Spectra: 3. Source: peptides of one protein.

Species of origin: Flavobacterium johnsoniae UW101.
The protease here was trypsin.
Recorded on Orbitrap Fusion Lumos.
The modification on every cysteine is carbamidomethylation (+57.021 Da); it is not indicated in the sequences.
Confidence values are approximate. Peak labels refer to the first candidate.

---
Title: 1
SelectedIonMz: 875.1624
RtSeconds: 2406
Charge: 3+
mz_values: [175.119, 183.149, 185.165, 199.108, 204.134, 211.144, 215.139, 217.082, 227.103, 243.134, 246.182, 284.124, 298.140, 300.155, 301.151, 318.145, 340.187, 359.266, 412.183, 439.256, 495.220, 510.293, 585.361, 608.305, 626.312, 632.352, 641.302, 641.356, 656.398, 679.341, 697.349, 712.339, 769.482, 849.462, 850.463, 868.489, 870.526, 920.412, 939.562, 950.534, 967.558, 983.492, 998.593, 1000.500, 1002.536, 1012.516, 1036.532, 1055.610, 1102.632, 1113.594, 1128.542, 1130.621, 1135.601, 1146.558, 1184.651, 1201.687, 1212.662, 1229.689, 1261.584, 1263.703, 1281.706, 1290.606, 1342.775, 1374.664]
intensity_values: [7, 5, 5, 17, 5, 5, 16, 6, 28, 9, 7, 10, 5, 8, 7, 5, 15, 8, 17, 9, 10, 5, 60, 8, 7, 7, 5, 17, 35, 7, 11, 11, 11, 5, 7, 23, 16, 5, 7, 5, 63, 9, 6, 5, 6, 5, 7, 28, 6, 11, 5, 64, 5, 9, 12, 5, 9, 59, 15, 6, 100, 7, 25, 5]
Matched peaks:
| m/z | ion |
|---|---|
| 199.108 | int(PE-CO) |
| 211.144 | b2-NH3 |
| 215.139 | int(TI) |
| 227.103 | int(PE) |
| 243.134 | int(EL) |
| 246.182 | y2 |
| 284.124 | int(PEG) |
| 298.140 | int(APE) |
| 340.187 | int(IPE) |
| 359.266 | y3 |
| 412.183 | int(PEGQ) |
| 439.256 | int(VIPE) |
| 585.361 | y5 |
| 626.312 | int(PEGQTI) |
| 632.352 | y12-H2O++ |
| 641.356 | y12++ |
| 656.398 | y6 |
| 769.482 | y7 |
| 868.489 | b8 |
| 870.526 | y8 |
| 939.562 | a9 |
| 950.534 | b9-NH3 |
| 967.558 | b9 |
| 998.593 | y9 |
| 1055.610 | y10 |
| 1102.632 | a10 |
| 1113.594 | b10-NH3 |
| 1130.621 | b10 |
| 1184.651 | y11 |
| 1201.687 | a11 |
| 1212.662 | b11-NH3 |
| 1229.689 | b11 |
| 1263.703 | y12-H2O |
| 1281.706 | y12 |
| 1342.775 | b12 |
Leading candidate: KVLLQNGDVYVIPEGQTIAPELVK - 0.99
Apparently also in the isolation window: IADIVQHAEKEDNSYYSEIDYYNAVNYLR, 4+, precursor 874.66. Ions: y1 175.119, b3 300.155, y7 849.462, y8 1012.516, y10 1290.606

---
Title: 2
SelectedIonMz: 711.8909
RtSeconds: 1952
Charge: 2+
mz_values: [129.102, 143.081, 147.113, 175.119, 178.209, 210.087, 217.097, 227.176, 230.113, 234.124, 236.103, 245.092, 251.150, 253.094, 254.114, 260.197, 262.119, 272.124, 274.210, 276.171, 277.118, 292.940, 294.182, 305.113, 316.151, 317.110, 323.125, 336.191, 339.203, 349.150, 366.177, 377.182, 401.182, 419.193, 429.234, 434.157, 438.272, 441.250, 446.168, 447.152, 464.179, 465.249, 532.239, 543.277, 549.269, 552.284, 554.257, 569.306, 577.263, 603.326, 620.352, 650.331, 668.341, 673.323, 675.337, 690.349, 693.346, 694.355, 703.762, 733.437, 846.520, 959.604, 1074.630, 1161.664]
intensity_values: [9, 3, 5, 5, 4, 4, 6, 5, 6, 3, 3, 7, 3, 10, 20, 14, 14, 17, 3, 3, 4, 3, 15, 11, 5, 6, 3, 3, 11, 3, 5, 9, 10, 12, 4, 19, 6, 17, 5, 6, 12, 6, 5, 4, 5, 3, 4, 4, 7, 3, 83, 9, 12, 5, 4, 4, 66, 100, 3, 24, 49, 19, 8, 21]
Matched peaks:
| m/z | ion |
|---|---|
| 175.119 | y1 |
| 234.124 | a2 |
| 245.092 | b2-NH3 |
| 262.119 | b2 |
| 316.151 | int(SDI) |
| 317.110 | int(NSD) |
| 349.150 | b3 |
| 429.234 | int(SDIL) |
| 446.168 | b4-H2O |
| 447.152 | b4-NH3 |
| 464.179 | b4 |
| 549.269 | a5 |
| 577.263 | b5 |
| 603.326 | y5-NH3 |
| 620.352 | y5 |
| 673.323 | b6-NH3 |
| 690.349 | b6 |
| 733.437 | y6 |
| 846.520 | y7 |
| 959.604 | y8 |
| 1074.630 | y9 |
| 1161.664 | y10 |
Leading candidate: FNSDILIPGKYR - 0.99

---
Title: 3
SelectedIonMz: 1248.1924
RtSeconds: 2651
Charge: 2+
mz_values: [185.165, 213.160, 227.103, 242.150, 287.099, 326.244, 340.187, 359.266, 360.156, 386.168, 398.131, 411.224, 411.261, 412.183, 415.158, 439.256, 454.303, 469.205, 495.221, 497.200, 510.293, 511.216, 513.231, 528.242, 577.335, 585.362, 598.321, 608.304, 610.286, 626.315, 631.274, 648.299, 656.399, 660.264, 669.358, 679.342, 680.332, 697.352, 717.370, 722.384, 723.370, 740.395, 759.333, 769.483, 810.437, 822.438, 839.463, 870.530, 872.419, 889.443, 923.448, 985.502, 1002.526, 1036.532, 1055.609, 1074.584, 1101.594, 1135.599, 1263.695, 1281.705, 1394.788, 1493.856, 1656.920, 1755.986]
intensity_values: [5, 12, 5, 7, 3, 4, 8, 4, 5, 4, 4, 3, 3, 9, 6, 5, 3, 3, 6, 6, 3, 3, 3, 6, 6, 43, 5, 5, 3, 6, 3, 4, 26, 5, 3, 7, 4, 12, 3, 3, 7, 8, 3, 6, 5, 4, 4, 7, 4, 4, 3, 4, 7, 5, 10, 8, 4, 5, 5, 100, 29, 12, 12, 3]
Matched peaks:
| m/z | ion |
|---|---|
| 185.165 | a2 |
| 213.160 | b2 |
| 227.103 | int(PE) |
| 242.150 | int(LQ) |
| 287.099 | int(NGD) |
| 326.244 | b3 |
| 340.187 | int(IPE) |
| 359.266 | y3 |
| 386.168 | int(NGDV) |
| 411.224 | int(IAPE) |
| 412.183 | int(PEGQ) |
| 415.158 | int(QNGD) |
| 439.256 | int(VIPE) |
| 454.303 | b4 |
| 513.231 | int(PEGQT) |
| 585.362 | y5 |
| 626.315 | int(PEGQTI) |
| 656.399 | y6 |
| 722.384 | b7-H2O |
| 723.370 | b7-NH3 |
| 740.395 | b7 |
| 769.483 | y7 |
| 822.438 | b8-NH3 |
| 839.463 | b8 |
| 870.530 | y8 |
| 985.502 | b9-NH3 |
| 1002.526 | b9 |
| 1055.609 | y10 |
| 1101.594 | b10 |
| 1263.695 | y12-H2O |
| 1281.705 | y12 |
| 1394.788 | y13 |
| 1493.856 | y14 |
| 1656.920 | y15 |
| 1755.986 | y16 |
Leading candidate: VLLQNGDVYVIPEGQTIAPELVK - 0.99

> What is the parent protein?
Hypothetical lipoprotein (Fjoh_5022, A5F9U5).

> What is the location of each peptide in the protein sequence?
KVLLQNGDVYVIPEGQTIAPELVK (124-147), VLLQNGDVYVIPEGQTIAPELVK (125-147), FNSDILIPGKYR (151-162).

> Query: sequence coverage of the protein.
They cover 20% of the protein, 36 of its 177 residues.